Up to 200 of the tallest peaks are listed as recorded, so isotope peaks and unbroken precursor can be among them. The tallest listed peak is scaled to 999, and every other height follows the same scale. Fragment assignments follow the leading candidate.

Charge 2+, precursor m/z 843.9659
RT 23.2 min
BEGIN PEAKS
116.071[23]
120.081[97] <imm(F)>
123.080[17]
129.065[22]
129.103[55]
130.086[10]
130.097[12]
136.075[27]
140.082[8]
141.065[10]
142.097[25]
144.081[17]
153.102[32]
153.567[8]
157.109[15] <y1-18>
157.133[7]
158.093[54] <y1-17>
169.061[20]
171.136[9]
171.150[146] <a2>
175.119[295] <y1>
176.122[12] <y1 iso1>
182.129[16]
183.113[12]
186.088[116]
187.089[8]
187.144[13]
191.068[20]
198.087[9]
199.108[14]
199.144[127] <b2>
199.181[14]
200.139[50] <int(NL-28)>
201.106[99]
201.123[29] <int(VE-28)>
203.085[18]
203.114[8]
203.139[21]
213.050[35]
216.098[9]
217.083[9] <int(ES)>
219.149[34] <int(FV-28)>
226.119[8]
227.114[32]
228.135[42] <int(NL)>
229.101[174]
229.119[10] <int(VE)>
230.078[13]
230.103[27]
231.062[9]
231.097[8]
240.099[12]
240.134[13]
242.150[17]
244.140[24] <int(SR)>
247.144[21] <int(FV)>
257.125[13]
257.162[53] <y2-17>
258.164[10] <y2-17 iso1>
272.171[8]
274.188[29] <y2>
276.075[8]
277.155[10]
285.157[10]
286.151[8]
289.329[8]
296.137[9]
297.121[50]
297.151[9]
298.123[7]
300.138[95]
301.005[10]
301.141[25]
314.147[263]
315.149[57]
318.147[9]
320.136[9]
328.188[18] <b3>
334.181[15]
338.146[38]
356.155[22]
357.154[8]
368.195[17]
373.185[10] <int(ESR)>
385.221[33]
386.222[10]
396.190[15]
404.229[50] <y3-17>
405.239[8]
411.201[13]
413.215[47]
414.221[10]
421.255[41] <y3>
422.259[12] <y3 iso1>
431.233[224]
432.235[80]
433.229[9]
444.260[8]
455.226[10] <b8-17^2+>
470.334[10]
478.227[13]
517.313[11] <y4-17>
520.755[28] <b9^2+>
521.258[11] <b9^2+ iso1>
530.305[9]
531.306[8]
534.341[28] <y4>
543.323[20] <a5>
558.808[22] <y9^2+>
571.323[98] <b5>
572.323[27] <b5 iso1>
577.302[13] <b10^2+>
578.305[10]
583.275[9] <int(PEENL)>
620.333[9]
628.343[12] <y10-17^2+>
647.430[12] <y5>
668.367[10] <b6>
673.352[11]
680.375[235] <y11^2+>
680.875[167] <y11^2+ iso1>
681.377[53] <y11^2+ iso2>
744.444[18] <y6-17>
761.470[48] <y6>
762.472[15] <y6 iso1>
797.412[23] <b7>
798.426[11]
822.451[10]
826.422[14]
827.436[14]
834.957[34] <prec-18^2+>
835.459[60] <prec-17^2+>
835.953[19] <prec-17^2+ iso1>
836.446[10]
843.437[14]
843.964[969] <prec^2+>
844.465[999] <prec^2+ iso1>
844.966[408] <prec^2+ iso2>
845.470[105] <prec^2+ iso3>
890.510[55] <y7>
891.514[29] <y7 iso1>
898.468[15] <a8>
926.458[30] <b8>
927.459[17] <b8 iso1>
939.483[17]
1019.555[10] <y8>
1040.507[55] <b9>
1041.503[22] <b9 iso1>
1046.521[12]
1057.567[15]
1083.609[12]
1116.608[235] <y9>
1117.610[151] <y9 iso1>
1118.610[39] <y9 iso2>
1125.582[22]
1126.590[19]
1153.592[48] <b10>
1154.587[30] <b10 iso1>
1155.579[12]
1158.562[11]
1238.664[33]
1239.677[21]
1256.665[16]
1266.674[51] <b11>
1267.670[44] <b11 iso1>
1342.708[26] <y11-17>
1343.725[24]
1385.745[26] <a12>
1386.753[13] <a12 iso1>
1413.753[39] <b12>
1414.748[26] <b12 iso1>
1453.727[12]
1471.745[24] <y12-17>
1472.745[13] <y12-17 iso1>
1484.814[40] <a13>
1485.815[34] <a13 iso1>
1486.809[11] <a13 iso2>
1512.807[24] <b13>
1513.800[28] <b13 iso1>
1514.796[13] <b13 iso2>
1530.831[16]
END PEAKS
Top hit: VVESRPEENLLFVR [0.99]
PTMs: none
Calculated monoisotopic mass: 1685.9101 Da
Bonds covered: 11 of 13
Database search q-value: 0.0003
Protein: Large ribosomal subunit protein uL3 (rplC, A0A0K2G9U3)
Position in protein: 174-187
Taxon: Nitrospira moscoviensis
Residues whose order the peaks leave open: S4-R5

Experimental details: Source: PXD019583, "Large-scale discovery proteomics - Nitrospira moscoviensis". organism=Nitrospira moscoviensis. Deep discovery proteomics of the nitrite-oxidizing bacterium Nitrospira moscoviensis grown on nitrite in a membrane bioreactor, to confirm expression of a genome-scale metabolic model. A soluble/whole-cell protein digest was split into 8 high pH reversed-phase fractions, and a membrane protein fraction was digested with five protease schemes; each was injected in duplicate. The sample: strain: M-1; genome: NZ_CP011801.1; material: cells; medium: NOB mineral salts medium with nitrite; setting: membrane bioreactor, steady state; extract: membrane protein fraction (DDM solubilised). The digesting enzyme was trypsin. The data come from Q Exactive.